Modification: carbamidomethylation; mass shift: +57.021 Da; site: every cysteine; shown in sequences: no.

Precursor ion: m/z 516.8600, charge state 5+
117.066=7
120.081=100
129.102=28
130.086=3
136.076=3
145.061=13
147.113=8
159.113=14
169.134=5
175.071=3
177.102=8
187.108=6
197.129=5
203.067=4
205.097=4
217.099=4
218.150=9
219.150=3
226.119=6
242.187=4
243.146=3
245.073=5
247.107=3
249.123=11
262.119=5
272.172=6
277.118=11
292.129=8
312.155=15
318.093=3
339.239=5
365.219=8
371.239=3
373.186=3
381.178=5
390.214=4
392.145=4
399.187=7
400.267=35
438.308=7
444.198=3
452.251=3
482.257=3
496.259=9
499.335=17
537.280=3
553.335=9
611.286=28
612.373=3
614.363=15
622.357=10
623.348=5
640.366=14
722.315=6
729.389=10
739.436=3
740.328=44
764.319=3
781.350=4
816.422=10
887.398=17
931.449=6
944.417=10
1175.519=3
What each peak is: 147.113 = y1+ +K; 400.267 = y3+ +PR; 499.335 = y4+ +V; 614.363 = y5+ +D; 729.389 = y6+ +D; 816.422 = y7+ +S; 931.449 = y8+ +D; 1175.519 = y10+ +DE; 242.187 = b2+ +KL; 339.239 = b3+ +P; 438.308 = b4+ +V; 553.335 = b5+ +D; 640.366 = b6+ +S; 739.436 = b7+ +V; 129.102 = y1-H2O+; 130.086 = y1-NH3+; 622.357 = b6-H2O+; 612.373 = a6+; 159.113 = int(SV-CO); 169.134 = int(PV-CO); 175.071 = int(DS-CO); 187.108 = int(SV); 197.129 = int(PV); 203.067 = int(DS); 243.146 = int(NK); 249.123 = int(FE-CO); 262.119 = int(FN); 277.118 = int(FE); 312.155 = int(PVD); 318.093 = int(DSD); 390.214 = int(FNK); 392.145 = int(FED); 399.187 = int(PVDS); 537.280 = int(FNKF); 120.081 = Imm-F
Rank 1: KLPVDSVFNKFEDEDSDDVPRK at M+1 90%
Modified residues: none; Formula: C113H175N29O40; Calculated monoisotopic mass: 2578.2551 Da; Source protein: RNA-binding protein 25 (RBM25, P49756); Observed mass: 2579.264 Da (M+1 peak); Order not fixed by the main ion series: K1-L2, F8-E12, D13-E14, P20-R21
Likely interfering peptide: SGFEDMFAK (2+), giving 145.061 = b2+; 218.150 = y2+; 292.129 = b3+; 365.219 = y3+; 496.259 = y4+; 611.286 = y5+; 740.328 = y6+; 887.398 = y7+; 944.417 = y8+

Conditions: The sample was taken from Homo sapiens. Sample details: strain: HEK293T; material: cells; method: Q Exactive, data-dependent MS/MS. The enzyme used for digestion was trypsin. Dissociation method: HCD.